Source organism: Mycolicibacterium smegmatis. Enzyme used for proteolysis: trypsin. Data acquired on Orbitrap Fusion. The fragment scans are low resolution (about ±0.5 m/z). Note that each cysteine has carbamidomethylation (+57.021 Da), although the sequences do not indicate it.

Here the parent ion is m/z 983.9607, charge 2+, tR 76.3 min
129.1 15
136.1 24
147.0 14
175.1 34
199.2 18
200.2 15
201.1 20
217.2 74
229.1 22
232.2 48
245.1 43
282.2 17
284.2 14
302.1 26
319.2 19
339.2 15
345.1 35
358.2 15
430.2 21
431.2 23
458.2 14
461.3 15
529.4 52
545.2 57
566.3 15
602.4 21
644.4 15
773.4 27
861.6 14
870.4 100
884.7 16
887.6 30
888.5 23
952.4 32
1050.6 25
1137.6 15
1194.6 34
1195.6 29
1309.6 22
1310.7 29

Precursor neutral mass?
Using (m/z − 1.00728) × 2, the mass is 1965.907 Da.

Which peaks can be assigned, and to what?
ion	m/z
y16^2+	870.4
y5	529.4
y2	232.2
y3	345.1
y1	175.1
y11	1194.6
y8	887.6
y11 13C	1195.6
y7 or b7	773.4
y9	1050.6
imm. Y	136.1
y12	1309.6
b2	229.1
a2	201.1
y6	644.4
y10	1137.6

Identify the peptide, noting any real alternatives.
EVPFGQDGSYNEDAIIGR (prob. 0.99)

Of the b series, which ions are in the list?
b2.